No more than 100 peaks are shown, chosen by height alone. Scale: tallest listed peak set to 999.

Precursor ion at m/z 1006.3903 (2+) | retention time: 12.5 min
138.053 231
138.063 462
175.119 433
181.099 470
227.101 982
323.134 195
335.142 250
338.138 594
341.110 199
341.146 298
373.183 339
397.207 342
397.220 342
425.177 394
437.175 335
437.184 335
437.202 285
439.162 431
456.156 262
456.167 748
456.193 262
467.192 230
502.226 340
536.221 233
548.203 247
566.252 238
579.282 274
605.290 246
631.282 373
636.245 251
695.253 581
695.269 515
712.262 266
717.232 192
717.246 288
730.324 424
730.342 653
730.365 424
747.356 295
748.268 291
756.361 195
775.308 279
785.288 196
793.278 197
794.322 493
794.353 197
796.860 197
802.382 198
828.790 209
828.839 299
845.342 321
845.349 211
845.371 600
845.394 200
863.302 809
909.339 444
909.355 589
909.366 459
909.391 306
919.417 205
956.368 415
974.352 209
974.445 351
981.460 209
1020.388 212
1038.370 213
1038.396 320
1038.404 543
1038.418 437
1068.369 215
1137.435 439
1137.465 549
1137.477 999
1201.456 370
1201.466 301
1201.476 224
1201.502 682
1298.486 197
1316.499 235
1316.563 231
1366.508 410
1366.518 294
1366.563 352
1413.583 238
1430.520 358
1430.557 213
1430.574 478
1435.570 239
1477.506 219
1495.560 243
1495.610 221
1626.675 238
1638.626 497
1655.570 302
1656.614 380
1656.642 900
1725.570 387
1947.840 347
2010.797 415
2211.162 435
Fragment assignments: 175.12 = y1 +R, 437.18 = y3 +M(+15.99)D, 695.27 = y5 +EE, 794.32 = y6 +V, 909.37 = y7 +D, 1038.40 = y8 +E, 1201.47 = y9 +Y, 1316.50 = y10 +D, 1430.52 = y11 +N, 1656.64 = y13 +PE, 227.10 = b2 +EP, 373.18 = y3-CH4SO, 502.23 = y4-CH4SO, 548.20 = y4-H2O, 730.34 = y6-CH4SO, 1020.39 = y8-H2O, 1137.47 = y9-CH4SO, 1298.49 = y10-H2O, 1638.63 = y13-H2O, 338.14 = b3-H2O, 956.37 = b8-H2O, 323.13 = int. PEN-H2O, 341.15 = int. PEN
Proposed peptides:
- EPEPENDYEDVEEM(+15.99)DR (99%)
Modifications: oxidation on M14
Share of listed intensity explained: 28%
Bond coverage: 11 of 15
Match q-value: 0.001
Protein match: Hematopoietic lineage cell-specific protein (HCLS1, P14317)
Location: 371-386
Measured neutral mass: 2010.766 Da

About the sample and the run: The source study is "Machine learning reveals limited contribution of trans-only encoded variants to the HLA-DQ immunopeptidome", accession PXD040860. The sample was obtained from Homo sapiens. Sample conditions: run type: fraction series; strain: IHW09084; material: HLA-homozygous B lymphoblastoid cells; medium: RPMI with 15% fetal bovine serum and sodium pyruvate; extract: HLA-DQ-bound peptides (SPVL3 antibody affinity eluate); fraction: RP-HPLC fraction 20. These peptides were analyzed without prior protease digestion. Data acquired on TripleTOF 5600.